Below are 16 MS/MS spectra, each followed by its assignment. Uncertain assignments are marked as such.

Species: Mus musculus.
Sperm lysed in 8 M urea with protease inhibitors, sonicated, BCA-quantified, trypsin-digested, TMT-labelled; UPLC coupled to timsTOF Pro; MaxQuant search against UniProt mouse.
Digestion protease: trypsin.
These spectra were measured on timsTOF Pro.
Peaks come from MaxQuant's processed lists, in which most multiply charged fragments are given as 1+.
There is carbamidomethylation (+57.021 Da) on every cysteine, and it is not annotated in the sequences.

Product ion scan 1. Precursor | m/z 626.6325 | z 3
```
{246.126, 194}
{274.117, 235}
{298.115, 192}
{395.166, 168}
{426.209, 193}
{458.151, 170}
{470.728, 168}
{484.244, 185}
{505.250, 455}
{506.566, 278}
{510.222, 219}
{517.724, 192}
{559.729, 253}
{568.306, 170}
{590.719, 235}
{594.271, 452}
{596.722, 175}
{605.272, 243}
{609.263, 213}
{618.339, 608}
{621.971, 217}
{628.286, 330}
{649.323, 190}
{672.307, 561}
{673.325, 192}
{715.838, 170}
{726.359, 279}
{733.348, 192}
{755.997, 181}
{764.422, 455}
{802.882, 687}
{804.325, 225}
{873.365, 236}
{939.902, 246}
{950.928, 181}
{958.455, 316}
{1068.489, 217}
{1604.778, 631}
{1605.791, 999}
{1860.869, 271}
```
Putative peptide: CLPGHWGLSHDLLGCR
ID confidence: low
Observed mass: 1876.876 Da
Ion assignments:
246.126 → a2
274.117 → b2
470.728 → y8-17^2+
505.250 → y4
618.339 → y5
733.348 → y6
802.882 → y14^2+
1604.778 → y14
1605.791 → y14 isotope

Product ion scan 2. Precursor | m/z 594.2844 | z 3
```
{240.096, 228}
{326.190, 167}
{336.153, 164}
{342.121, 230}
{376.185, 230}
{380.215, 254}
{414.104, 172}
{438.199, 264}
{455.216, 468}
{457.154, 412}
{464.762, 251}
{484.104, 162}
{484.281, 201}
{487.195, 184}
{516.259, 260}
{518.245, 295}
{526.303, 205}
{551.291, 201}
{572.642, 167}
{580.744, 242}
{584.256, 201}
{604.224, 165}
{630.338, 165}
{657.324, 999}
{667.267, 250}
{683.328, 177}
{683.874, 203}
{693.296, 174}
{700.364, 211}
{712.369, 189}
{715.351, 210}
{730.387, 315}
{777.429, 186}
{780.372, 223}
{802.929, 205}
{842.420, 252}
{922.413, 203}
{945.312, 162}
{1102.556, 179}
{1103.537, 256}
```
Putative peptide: EQLD[Dehydrated]PDELETITMHK
ID confidence: very low
Close rivals: E[Dehydrated]QLDPDELETITMHK (very low)
Observed mass: 1779.831 Da
Ion assignments for the first candidate:
240.096 → b2-18
455.216 → PDEL internal
516.259 → y4
584.256 → PDELE internal
657.324 → y11^2+
730.387 → y6
922.413 → b8

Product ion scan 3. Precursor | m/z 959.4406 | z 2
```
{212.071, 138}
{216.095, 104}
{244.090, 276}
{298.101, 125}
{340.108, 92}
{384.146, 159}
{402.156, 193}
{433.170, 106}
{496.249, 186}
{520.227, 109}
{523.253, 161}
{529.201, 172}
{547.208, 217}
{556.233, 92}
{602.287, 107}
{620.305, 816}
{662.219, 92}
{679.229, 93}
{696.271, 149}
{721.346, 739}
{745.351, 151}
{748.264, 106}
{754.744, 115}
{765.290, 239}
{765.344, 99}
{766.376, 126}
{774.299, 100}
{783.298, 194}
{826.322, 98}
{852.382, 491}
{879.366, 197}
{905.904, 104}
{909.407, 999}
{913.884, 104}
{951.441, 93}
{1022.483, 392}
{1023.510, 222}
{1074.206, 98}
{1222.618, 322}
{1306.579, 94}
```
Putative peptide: NEASYMSILGMTPGFGDK
ID confidence: high
Species: Mus musculus; Observed mass: 1916.867 Da; Specificity: one end was not made by the enzyme
Ion assignments:
216.095 → a2
244.090 → b2
298.101 → b3-17
384.146 → b4-18
402.156 → b4
523.253 → y5
547.208 → b5-18
602.287 → y6-18
620.305 → y6
679.229 → b6-17
696.271 → b6
721.346 → y7
765.290 → b7-18
783.298 → b7
852.382 → y8
879.366 → b8-17
909.407 → y9
1022.483 → y10
1222.618 → y12

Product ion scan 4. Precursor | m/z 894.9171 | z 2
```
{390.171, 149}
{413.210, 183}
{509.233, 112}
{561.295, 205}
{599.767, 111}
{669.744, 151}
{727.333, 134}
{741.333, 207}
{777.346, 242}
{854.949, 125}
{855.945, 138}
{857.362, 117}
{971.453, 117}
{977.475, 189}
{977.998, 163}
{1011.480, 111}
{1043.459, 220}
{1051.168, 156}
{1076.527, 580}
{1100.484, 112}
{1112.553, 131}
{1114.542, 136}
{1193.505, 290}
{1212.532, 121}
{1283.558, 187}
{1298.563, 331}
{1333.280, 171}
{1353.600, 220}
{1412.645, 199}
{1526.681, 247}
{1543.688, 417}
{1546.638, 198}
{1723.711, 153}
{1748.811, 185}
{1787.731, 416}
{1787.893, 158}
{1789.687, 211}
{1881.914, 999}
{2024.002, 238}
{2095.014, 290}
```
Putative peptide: IESSSSHVSEGQSLDLN
ID confidence: medium
Observed mass: 1787.820 Da
Ion assignments:
561.295 → y5
1043.459 → b10
1100.484 → b11
1298.563 → b13-17
1526.681 → b15-17
1543.688 → b15

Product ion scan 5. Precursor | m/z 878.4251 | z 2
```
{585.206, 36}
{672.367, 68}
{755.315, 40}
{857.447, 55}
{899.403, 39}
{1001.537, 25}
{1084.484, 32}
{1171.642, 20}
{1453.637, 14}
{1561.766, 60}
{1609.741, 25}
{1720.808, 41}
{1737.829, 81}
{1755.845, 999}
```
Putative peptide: GHSGM[Oxidation]DGLKGQP[Oxidation]GAQGVK
ID confidence: very low
Observed mass: 1754.836 Da
Ion assignments:
672.367 → y7
857.447 → y9
899.403 → b9
1084.484 → b11
1453.637 → b15
1561.766 → y16
1609.741 → b17
1755.845 → precursor

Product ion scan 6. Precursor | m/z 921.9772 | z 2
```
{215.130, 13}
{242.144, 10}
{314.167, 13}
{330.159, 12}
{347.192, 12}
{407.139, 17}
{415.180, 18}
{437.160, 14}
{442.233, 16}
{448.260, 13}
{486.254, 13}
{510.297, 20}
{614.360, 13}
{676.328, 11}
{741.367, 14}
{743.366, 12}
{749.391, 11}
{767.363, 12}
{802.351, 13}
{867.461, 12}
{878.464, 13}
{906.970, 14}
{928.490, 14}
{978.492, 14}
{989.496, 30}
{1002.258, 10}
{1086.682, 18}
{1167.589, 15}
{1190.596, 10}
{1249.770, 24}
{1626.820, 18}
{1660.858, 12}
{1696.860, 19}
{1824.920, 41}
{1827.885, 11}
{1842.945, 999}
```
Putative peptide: SPTEVNLLTFASTLEAK with a sodium ion in place of a proton (+21.982 Da); the site is not settled
ID confidence: low
Observed mass: 1841.940 Da
Ion assignments:
415.180 → b4
741.367 → b7
878.464 → y16^2+
989.496 → y9
1696.860 → b16
1842.945 → precursor

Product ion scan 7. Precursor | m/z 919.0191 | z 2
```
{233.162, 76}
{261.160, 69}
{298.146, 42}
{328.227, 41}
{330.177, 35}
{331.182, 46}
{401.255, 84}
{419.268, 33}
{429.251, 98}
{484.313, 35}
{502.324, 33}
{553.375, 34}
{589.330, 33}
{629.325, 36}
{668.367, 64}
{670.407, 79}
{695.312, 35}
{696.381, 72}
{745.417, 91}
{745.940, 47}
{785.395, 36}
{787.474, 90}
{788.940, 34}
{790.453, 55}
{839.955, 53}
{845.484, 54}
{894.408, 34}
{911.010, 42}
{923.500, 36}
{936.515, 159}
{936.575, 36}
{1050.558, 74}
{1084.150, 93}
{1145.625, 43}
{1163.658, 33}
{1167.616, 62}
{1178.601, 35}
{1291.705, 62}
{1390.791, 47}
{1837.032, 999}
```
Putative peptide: not identified
Observed mass: 1836.024 Da

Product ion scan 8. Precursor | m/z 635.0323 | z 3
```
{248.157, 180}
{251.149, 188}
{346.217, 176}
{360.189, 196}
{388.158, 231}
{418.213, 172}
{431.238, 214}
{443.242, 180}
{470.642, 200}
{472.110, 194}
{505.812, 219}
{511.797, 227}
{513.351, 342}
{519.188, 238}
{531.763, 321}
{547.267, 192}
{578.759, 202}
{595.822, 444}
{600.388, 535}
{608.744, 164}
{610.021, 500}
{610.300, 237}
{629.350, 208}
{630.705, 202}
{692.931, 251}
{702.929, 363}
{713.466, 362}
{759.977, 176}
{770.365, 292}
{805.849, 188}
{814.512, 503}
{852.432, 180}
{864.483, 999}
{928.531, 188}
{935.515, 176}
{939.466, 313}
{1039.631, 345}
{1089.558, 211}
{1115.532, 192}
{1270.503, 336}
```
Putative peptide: SNWLHLIPQTLSPLKR
ID confidence: fairly high
Species: Mus musculus; Observed mass: 1902.075 Da; Specificity: one end was not made by the enzyme
Ion assignments:
251.149 → LH internal
388.158 → b3
511.797 → y9-17^2+
513.351 → y4
595.822 → b10^2+
600.388 → y5
629.350 → precursor-17^3+
692.931 → y12-18^2+
713.466 → y6
814.512 → y7
864.483 → b7
1039.631 → y9

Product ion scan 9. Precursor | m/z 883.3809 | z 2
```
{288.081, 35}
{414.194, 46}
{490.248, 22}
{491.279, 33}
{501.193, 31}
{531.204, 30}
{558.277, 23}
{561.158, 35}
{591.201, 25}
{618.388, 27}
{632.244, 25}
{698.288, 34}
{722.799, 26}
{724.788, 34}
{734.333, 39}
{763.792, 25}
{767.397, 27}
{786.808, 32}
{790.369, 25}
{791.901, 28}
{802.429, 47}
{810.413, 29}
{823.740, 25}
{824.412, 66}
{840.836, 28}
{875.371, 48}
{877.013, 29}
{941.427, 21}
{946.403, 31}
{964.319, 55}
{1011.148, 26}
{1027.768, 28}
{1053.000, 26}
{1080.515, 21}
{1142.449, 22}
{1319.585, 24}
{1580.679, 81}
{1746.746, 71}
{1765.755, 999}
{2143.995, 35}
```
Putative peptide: ADNFEYSDPVDGSISK and a sodium ion in place of a proton (+21.982 Da), position not fixed by the fragments
ID confidence: low
Observed mass: 1764.747 Da
Ion assignments:
491.279 → y5
802.429 → y8
964.319 → b8
1142.449 → b10-18
1765.755 → precursor

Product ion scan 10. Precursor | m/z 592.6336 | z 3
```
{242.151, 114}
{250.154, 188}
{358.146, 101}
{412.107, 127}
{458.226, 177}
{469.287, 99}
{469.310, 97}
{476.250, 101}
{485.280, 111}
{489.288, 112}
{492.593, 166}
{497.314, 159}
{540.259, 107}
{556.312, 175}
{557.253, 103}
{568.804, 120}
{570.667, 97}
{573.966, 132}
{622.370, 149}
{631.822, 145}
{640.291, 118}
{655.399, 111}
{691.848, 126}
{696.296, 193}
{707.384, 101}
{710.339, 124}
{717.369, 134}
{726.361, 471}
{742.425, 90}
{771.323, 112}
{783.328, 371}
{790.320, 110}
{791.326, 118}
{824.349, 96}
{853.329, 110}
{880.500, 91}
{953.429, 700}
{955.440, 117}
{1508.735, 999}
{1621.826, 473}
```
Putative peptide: GPIGSIGP[Oxidation]KGISGEDGYR
ID confidence: very low
Observed mass: 1774.879 Da
Ion assignments:
242.151 → P[Oxidation]K internal
250.154 → b3-18
556.312 → P[Oxidation]KGISG internal
696.296 → y6
726.361 → y14^2+
783.328 → y7
953.429 → y9
1508.735 → y15
1621.826 → y16

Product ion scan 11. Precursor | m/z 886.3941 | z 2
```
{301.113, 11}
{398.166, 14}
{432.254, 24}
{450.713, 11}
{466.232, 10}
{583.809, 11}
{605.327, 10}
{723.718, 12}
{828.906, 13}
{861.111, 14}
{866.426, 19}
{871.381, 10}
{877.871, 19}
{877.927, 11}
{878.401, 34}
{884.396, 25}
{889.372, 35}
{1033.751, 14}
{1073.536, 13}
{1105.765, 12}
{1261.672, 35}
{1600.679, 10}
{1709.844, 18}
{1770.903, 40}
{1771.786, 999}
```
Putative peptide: MLLEYTDSSYDEKR plus a sodium ion in place of a proton (+21.982 Da), site not determined
ID confidence: low
Observed mass: 1770.774 Da
Ion assignments:
432.254 → y3
877.871 → precursor-17^2+
884.396 → y7
1771.786 → precursor

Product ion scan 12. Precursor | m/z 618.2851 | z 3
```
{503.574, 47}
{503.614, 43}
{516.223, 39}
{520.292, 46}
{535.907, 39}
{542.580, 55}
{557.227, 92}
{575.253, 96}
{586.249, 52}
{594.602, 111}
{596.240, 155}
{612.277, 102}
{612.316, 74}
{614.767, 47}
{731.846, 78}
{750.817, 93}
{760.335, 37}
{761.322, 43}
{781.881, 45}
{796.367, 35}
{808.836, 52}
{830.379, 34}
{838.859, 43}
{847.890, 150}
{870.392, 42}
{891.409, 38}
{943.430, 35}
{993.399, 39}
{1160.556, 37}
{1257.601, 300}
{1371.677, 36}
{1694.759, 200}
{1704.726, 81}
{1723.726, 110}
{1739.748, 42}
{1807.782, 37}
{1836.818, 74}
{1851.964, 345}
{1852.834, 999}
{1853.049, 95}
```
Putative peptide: ASN[Deamidated]AHNPPSDRDKESNI
ID confidence: low
Close rivals: ASNAHN[Deamidated]PPSDRDKESNI (low)
Species: Mus musculus; Observed mass: 1851.833 Da
Ion assignments for the first candidate:
596.240 → b6
612.277 → precursor-18^3+
847.890 → y15^2+
891.409 → y16^2+
1160.556 → y10
1257.601 → y11
1371.677 → y12
1694.759 → y15
1704.726 → b16-17
1852.834 → precursor

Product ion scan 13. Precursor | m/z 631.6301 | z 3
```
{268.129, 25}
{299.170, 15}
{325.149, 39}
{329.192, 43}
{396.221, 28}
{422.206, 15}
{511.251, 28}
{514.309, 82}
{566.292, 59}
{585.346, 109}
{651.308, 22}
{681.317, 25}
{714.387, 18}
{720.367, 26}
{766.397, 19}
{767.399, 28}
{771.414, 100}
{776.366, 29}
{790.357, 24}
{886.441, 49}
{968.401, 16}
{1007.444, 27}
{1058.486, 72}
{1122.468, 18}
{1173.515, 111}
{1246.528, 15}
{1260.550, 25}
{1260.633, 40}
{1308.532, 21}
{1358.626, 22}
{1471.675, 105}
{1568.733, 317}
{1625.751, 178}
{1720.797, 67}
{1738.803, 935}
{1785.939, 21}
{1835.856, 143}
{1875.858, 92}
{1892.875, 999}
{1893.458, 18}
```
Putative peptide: no confident match
Observed mass: 1891.868 Da

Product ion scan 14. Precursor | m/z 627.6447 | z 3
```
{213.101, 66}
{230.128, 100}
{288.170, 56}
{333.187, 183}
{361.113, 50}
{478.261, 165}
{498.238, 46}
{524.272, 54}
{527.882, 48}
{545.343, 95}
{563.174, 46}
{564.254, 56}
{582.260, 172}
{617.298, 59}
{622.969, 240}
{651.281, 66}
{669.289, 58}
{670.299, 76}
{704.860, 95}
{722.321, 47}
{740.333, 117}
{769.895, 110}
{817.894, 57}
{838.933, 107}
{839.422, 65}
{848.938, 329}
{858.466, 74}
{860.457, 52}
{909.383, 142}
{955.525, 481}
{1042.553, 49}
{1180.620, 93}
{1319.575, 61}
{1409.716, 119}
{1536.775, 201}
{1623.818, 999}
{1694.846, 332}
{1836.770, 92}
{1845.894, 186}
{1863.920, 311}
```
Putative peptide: WASGAGATHSPPTDLVWK
ID confidence: high
Species: Mus musculus; Observed mass: 1879.912 Da; Specificity: one end was not made by the enzyme
Ion assignments:
230.128 → a2
333.187 → y2
478.261 → y8^2+
524.272 → PPTDL internal
545.343 → y4
704.860 → y13^2+
838.933 → y17-18^2+
839.422 → y17-17^2+
858.466 → y7
955.525 → y8
1042.553 → y9
1536.775 → y15
1623.818 → y16
1694.846 → y17

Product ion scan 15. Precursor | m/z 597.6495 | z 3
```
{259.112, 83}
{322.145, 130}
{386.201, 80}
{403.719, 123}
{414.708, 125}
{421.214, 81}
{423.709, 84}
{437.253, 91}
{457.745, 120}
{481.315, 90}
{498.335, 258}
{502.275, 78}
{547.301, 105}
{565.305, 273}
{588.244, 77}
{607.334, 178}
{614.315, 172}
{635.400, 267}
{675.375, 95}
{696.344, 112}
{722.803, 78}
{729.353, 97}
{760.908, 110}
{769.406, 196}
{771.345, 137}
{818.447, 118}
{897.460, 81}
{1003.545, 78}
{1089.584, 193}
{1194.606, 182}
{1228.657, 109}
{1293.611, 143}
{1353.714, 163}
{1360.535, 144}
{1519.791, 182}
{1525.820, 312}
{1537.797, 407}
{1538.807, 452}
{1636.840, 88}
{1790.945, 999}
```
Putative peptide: HQSVLHSGYFHPLLR
ID confidence: medium
Observed mass: 1789.927 Da
Ion assignments:
386.201 → b7-18^2+
414.708 → b8-18^2+
423.709 → b8^2+
481.315 → y4-17
498.335 → y4
547.301 → b5-18
565.305 → b5
635.400 → y5
818.447 → y14-18^2+
1089.584 → y9
1293.611 → b11
1525.820 → y13
1636.840 → y14-17
1790.945 → precursor

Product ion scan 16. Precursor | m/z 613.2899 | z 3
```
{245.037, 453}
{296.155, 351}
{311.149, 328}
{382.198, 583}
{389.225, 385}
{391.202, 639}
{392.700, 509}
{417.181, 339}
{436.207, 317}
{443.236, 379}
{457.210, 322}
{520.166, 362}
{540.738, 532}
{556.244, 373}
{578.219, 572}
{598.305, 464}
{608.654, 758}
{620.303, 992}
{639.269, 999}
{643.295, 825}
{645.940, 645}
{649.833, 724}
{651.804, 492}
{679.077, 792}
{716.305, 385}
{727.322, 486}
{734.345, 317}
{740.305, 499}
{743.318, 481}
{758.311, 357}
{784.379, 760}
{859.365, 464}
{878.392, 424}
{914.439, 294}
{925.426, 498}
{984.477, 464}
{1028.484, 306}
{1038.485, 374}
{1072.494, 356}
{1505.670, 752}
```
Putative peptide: KFDQTFSAEWHQWK
ID confidence: high
Species: Mus musculus; Observed mass: 1836.848 Da; Specificity: one end was not made by the enzyme
Ion assignments:
391.202 → b3
392.700 → y5^2+
443.236 → y3-18
598.305 → y4
620.303 → b5
651.804 → y10-17^2+
784.379 → y5
925.426 → b8
984.477 → y7
1505.670 → b12